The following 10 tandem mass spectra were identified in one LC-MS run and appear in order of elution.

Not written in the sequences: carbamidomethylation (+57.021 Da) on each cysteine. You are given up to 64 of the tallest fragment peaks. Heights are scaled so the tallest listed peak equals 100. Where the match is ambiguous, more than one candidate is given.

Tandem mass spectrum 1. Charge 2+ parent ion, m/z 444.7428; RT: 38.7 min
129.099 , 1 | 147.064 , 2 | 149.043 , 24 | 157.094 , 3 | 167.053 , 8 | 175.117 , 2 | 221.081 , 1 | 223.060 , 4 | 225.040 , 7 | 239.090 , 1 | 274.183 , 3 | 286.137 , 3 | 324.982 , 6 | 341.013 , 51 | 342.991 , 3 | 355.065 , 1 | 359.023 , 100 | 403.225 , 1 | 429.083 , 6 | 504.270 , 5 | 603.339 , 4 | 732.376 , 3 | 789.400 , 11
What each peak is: y1+ +R at 175.117; y2+ +V at 274.183; y3+ +E at 403.225; y4+ +T at 504.270; y5+ +V at 603.339; y6+ +E at 732.376; y7+ +G at 789.400; b2+ +VG at 157.094; b3+ +E at 286.137; a2+ at 129.099
Putative peptide: VGEVTEVR
Certainty: 90%
Modified residues: none; Mass error: -0.2 ppm; Intensity explained: 14%; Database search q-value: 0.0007; Neutral mass: 887.471 Da; Residues the ladder does not order: none

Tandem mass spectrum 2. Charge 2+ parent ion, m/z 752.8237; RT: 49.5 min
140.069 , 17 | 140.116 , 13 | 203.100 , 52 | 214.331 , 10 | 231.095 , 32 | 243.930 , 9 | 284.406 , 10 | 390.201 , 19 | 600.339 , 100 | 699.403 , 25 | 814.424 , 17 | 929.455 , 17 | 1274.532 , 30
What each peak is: y3+ +SQR at 390.201; y5+ +PI at 600.339; y6+ +V at 699.403; y7+ +D at 814.424; y8+ +D at 929.455; y11+ +DDD at 1274.532; b2+ +TE at 231.095; a2+ at 203.100
Putative peptide: TEDDDDDVPISQR
Certainty: 90%
Modified residues: none; Mass error: +0.2 ppm; Intensity explained: 83%; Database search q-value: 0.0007; Neutral mass: 1503.633 Da; Residues the ladder does not order: T1-E2, P9-I10, S11-R13

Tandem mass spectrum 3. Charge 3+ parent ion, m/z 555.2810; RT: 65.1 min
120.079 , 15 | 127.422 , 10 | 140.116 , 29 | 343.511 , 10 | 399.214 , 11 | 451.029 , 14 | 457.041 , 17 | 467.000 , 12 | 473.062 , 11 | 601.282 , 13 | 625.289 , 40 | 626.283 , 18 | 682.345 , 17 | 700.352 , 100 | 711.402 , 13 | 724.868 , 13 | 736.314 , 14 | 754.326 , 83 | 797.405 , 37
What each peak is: y5+ at 625.289; y6+ +E at 754.326; b6+ at 700.352; b7+ +P at 797.405; y6-H2O+ at 736.314; b6-H2O+ at 682.345
Putative peptide: VIRDTDPIEASYER
Certainty: 90%
Modified residues: none; Mass error: -0.1 ppm; Intensity explained: 61%; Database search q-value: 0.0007; Neutral mass: 1662.821 Da; Residues the ladder does not order: V1-D6, A10-R14

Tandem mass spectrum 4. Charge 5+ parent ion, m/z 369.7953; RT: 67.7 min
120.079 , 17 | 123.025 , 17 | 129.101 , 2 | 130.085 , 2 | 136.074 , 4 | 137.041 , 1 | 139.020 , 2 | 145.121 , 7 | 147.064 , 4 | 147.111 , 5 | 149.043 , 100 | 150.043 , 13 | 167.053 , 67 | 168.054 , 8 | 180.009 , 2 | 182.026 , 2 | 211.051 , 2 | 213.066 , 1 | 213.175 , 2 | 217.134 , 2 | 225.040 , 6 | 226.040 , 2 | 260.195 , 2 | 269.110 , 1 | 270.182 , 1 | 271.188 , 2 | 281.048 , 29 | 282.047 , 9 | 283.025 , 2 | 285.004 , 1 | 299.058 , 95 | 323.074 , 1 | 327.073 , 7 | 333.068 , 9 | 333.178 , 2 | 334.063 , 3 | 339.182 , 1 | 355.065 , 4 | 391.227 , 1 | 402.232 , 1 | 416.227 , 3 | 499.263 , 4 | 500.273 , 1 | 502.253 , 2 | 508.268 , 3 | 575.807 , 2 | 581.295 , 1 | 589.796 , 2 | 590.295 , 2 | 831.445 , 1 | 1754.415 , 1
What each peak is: y1+ +K at 147.111; y2+ +I at 260.195; y3+ +M at 391.227; b7+ at 831.445; b7++ at 416.227; b9++ +PS at 508.268; b9+++ at 339.182; b10++ +Y at 589.796; y1-H2O+ at 129.101; y1-NH3+ at 130.085; b9-H2O++ at 499.263; imm. F at 120.079; imm. Y at 136.074; b10++ M+1 at 590.295
Putative peptide: KRNPPTHPSYFEMIK
Certainty: 90%
Modified residues: none; Mass error: -0.1 ppm; Intensity explained: 10%; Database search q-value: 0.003; Neutral mass: 1843.940 Da; Residues the ladder does not order: K1-H7, P8-S9, F11-E12

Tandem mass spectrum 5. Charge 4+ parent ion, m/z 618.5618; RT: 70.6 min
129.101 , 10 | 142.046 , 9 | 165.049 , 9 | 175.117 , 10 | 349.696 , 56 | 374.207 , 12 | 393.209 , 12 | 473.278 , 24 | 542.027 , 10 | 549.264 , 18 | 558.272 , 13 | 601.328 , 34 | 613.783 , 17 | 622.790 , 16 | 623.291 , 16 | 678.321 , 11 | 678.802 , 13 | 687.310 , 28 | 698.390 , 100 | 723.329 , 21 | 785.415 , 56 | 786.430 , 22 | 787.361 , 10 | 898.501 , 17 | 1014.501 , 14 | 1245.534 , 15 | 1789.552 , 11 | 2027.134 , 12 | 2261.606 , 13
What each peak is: y1+ +R at 175.117; y3+ +QA at 374.207; y4+ +V at 473.278; y5+ +Q at 601.328; y6+ +P at 698.390; y6++ at 349.696; y7+ +S at 785.415; y7++ at 393.209; y8+ +I at 898.501; b9+ at 1014.501; b10++ +T at 558.272; b11++ +E at 622.790; b12++ +E at 687.310; b14++ +AE at 787.361; b10-H2O++ at 549.264; b11-H2O++ at 613.783; b12-H2O++ at 678.321; b12-NH3++ at 678.802; b11++ M+1 at 623.291
Putative peptide: KFSHLDSAQTEEAEISPQVQAR
Certainty: 90%
Modified residues: none; Mass error: +3.7 ppm; Intensity explained: 79%; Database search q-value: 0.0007; Neutral mass: 2470.218 Da; Residues the ladder does not order: K1-Q9, A13-E14, Q20-A21

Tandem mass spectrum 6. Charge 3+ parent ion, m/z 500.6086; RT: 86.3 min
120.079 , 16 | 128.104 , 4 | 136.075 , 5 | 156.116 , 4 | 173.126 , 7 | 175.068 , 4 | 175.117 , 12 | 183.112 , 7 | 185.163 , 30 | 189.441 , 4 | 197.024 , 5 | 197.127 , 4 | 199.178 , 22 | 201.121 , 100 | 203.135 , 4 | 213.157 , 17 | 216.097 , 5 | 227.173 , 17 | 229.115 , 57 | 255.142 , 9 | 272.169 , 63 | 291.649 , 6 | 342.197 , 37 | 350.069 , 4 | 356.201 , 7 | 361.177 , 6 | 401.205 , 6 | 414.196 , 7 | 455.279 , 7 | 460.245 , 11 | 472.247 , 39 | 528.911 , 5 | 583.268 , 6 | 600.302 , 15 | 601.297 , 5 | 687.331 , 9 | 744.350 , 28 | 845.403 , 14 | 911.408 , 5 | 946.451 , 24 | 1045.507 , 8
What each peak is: y1+ +R at 175.117; y2+ +P at 272.169; y3+ +E at 401.205; y4+ +A at 472.247; y5+ +Q at 600.302; y6+ +S at 687.331; y7+ +G at 744.350; y8+ +T at 845.403; y9+ +T at 946.451; y10+ +V at 1045.507; b2+ +DL at 229.115; b3+ +L at 342.197; b4+ +I at 455.279; y2-NH3+ at 255.142; y5-NH3+ at 583.268; y5-H2O++ at 291.649; y8-H2O++ at 414.196; a2+ at 201.121; internal IV-CO at 185.163; internal LL-CO at 199.178; internal IV at 213.157; internal SQ at 216.097; internal LL at 227.173
Putative peptide: DLLIVTTGSQAEPR
Certainty: 99%
Modified residues: none; Mass error: +3.2 ppm; Intensity explained: 84%; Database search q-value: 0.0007; Neutral mass: 1498.804 Da; Residues the ladder does not order: D1-L2

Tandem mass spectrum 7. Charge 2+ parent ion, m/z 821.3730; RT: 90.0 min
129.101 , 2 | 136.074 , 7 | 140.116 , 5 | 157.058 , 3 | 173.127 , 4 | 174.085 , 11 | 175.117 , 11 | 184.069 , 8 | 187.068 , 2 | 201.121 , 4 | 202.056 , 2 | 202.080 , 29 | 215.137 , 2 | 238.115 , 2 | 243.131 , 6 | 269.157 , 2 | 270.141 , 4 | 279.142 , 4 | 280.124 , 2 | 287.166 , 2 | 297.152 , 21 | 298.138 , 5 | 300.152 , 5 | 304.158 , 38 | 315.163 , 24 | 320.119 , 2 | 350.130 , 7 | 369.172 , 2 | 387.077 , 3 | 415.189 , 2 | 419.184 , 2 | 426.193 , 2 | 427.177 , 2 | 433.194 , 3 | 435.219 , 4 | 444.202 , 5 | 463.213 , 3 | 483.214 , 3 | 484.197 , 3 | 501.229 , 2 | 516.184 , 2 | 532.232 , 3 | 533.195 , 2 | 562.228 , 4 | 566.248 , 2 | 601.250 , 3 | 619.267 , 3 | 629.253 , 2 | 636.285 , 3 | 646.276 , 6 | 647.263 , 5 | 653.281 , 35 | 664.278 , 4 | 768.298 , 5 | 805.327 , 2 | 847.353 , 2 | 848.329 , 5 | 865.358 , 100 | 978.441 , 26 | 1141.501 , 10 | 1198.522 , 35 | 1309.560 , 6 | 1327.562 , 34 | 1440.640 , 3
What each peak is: y1+ +R at 175.117; y2+ +E at 304.158; y3+ +D at 419.184; y4+ +F at 566.248; y5+ +S at 653.281; y7+ +PD at 865.358; y8+ +I at 978.441; y9+ +Y at 1141.501; y10+ +G at 1198.522; y11+ +E at 1327.562; y12+ +I at 1440.640; b2+ +NS at 202.080; b3+ +I at 315.163; b4+ +E at 444.202; b5+ +G at 501.229; y7-H2O+ at 847.353; y7-NH3+ at 848.329; y11-H2O+ at 1309.560; b2-H2O+ at 184.069; b3-H2O+ at 297.152; b3-NH3+ at 298.138; b4-H2O+ at 426.193; b4-NH3+ at 427.177; b5-H2O+ at 483.214; b5-NH3+ at 484.197; b6-H2O+ at 646.276; b6-NH3+ at 647.263; a2+ at 174.085; a3+ at 287.166; internal SI-CO at 173.127; internal EG at 187.068; internal SI at 201.121; internal IE-CO at 215.137; internal IE at 243.131; internal IEG at 300.152; internal EGY at 350.130; internal IEGY at 463.213; imm. Y at 136.074
Putative peptide: NSIEGYIPDSFDER
Certainty: 99%
Modified residues: none; Mass error: -0.2 ppm; Intensity explained: 86%; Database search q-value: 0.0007; Neutral mass: 1640.731 Da; Residues the ladder does not order: N1-S2, P8-D9

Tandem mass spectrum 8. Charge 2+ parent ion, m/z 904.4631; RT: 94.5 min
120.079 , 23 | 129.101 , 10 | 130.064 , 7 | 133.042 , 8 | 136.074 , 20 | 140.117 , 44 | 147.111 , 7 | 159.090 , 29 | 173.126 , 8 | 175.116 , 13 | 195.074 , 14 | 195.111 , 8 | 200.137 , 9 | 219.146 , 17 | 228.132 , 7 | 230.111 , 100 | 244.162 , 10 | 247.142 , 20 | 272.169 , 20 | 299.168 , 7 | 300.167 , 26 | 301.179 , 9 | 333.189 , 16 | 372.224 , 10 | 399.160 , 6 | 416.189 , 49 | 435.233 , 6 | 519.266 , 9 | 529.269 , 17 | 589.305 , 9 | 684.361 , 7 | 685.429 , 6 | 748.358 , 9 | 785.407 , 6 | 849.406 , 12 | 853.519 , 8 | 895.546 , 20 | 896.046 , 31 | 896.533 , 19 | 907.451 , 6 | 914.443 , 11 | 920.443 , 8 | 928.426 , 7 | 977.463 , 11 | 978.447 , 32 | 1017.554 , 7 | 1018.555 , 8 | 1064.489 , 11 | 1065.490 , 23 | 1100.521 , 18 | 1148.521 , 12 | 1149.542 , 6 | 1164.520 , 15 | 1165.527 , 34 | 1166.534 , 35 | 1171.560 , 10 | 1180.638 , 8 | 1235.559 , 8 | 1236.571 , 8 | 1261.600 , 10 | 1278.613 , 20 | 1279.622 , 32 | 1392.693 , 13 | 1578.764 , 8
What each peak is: y1+ +R at 175.116; y3+ +IM(+15.99) at 435.233; y6+ +PTD at 748.358; y7+ +T at 849.406; y8+ +E at 978.447; y9+ +W at 1164.520; y10+ +A at 1235.559; b2+ +VF at 247.142; y6-CH4SO+ at 684.361; y7-CH4SO+ at 785.407; y8-CH4SO+ at 914.443; y9-CH4SO+ at 1100.521; y10-CH4SO+ at 1171.560; a2+ at 219.146; imm. F at 120.079; imm. W at 159.090; y10+ M+1 at 1236.571
Putative peptide: VFVGGLAWETPTDIM(+15.99)R
Certainty: 90%
Modified residues: oxidation on M15; Mass error: +7.8 ppm; Intensity explained: 24%; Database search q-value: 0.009; Neutral mass: 1806.912 Da; Residues the ladder does not order: V1-F2, V3-L6, P11-D13, I14-M15

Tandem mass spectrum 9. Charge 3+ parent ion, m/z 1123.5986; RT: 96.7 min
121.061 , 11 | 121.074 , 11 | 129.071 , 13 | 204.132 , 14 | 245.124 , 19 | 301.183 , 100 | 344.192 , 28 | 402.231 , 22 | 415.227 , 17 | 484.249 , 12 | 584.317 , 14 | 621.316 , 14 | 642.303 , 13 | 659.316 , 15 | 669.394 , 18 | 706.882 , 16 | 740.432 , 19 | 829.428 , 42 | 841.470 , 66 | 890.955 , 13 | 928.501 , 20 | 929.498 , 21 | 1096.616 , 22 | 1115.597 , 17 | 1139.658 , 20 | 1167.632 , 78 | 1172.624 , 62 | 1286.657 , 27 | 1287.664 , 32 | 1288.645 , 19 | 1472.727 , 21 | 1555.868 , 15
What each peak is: y2+ +GK at 204.132; y3+ +P at 301.183; y4+ +T at 402.231; y6+ +QE at 659.316; y8+ +GL at 829.428; y8++ at 415.227; y9+ +V at 928.501; y11+ +PF at 1172.624; y12+ +N at 1286.657; b7+ at 669.394; b8+ +A at 740.432; b9+ +T at 841.470; b12+ +PAS at 1096.616; b13+ +A at 1167.632; b13++ at 584.317; y6-NH3+ at 642.303; b19-NH3++ at 890.955; internal PF at 245.124; internal PFV at 344.192; y9+ M+1 at 929.498; y12+ M+1 at 1287.664
Putative peptide: LRGGSVVATPASAPFVASEVSVNPFVGLQETPGK
Certainty: 90%
Modified residues: none; Mass error: -1.1 ppm; Intensity explained: 80%; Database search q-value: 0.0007; Neutral mass: 3367.774 Da; Residues the ladder does not order: L1-V7, P10-S12, P14-V22, P24-F25, G27-L28, Q29-E30, G33-K34

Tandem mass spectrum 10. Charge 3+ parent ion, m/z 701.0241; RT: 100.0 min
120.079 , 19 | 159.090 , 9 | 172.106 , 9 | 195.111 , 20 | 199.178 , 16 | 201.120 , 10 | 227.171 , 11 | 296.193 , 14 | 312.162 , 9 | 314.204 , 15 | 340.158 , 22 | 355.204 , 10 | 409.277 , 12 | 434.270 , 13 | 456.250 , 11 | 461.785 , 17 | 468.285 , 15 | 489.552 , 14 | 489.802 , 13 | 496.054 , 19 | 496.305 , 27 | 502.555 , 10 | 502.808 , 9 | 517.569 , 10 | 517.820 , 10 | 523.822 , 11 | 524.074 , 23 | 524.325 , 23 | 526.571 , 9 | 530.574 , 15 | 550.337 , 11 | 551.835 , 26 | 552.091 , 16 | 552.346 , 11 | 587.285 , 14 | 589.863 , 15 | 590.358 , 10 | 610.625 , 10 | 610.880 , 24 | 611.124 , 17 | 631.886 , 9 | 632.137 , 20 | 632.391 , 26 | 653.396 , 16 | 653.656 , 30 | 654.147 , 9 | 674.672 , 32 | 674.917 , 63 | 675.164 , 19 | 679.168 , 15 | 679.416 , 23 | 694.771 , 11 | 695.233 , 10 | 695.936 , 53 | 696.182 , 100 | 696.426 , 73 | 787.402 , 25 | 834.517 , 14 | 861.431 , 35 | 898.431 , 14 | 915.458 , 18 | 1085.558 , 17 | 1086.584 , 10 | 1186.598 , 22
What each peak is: y3+ +HAK at 355.204; y4+ +T at 456.250; y5+ +M at 587.285; y7+ +SL at 787.402; y8+ +Q at 915.458; y10+ +GL at 1085.558; y11+ +T at 1186.598; b5+ at 340.158; y2-NH3+ at 201.120; y8-NH3+ at 898.431; a5+ at 312.162; imm. F at 120.079; imm. W at 159.090
Putative peptide: GGPGAIEWFTGLQSLMTHAK
Certainty: 90%
Modified residues: none; Mass error: +2.0 ppm; Intensity explained: 16%; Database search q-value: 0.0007; Neutral mass: 2100.050 Da; Residues the ladder does not order: G1-A5, I6-F9, G11-L12, S14-L15, H18-K20

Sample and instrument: Sample details: organism: Nicotiana benthamiana. Digestion was done with trypsin. MS instrument: Orbitrap Exploris 480 | fragmentation: HCD.